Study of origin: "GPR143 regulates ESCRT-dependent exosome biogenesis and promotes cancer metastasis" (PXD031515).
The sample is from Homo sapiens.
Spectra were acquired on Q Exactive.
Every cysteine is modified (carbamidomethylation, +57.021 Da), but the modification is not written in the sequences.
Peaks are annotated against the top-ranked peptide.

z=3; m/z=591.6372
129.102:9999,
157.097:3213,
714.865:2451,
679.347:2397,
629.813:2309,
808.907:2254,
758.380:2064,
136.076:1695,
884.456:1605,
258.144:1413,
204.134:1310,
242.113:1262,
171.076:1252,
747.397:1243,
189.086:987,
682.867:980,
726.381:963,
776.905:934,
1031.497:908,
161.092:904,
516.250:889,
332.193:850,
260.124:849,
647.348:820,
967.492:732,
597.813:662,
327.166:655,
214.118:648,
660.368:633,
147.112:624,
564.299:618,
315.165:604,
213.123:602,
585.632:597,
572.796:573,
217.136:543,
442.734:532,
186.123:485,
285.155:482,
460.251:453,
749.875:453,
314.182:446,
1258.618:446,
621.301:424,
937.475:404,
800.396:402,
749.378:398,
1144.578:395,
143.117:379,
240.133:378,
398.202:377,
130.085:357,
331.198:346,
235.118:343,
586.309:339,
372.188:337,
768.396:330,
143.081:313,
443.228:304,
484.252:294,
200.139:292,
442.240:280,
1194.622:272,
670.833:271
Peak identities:
  147.112 y1 +K
  204.134 y2 +G
  332.193 y3 +Q
  460.251 y4 +Q
  660.368 y6 +SL
  747.397 y7 +S
  884.456 y8 +H
  442.734 y8(2+)
  1031.497 y9 +M[Oxidation]
  516.250 y9(2+)
  1144.578 y10 +I
  572.796 y10(2+)
  1258.618 y11 +N
  629.813 y11(2+)
  679.347 y12(2+) +V
  714.865 y13(2+) +A
  758.380 y14(2+) +S
  808.907 y15(2+) +T
  157.097 b2 +GV
  258.144 b3 +T
  130.085 y1-NH3
  186.123 y2-H2O
  314.182 y3-H2O
  315.165 y3-NH3
  442.240 y4-H2O
  443.228 y4-NH3
  967.492 y9-CH4SO
  484.252 y9-CH4SO(2+)
  1194.622 y11-CH4SO
  597.813 y11-CH4SO(2+)
  621.301 y11-NH3(2+)
  647.348 y12-CH4SO(2+)
  670.833 y12-NH3(2+)
  682.867 y13-CH4SO(2+)
  726.381 y14-CH4SO(2+)
  749.378 y14-H2O(2+)
  749.875 y14-NH3(2+)
  776.905 y15-CH4SO(2+)
  800.396 y15-NH3(2+)
  240.133 b3-H2O
  327.166 b4-H2O
  398.202 b5-H2O
  129.102 a2
  585.632 precursor-H2O(3+)
  161.092 TS-CO internal
  171.076 TS-H2O internal
  189.086 TS internal
  214.118 VN internal
  242.113 TSA-H2O internal
  260.124 TSA internal
  285.155 AVN internal
  372.188 SAVN internal
Best hit: GVTSAVNIM[Oxidation]HSSLQQGK
How sure: 99%
Alternative assignments: n/a
Modified residues: oxidation on M9
Calculated mass: 1771.8887 Da
Error: +0.6 ppm
Share of listed intensity explained: 90%
Source protein: Conserved oligomeric Golgi complex subunit 4 (COG4, Q9H9E3)
Protein positions: 512-528
Protein's organism: Homo sapiens
Precursor neutral mass: 1771.890 Da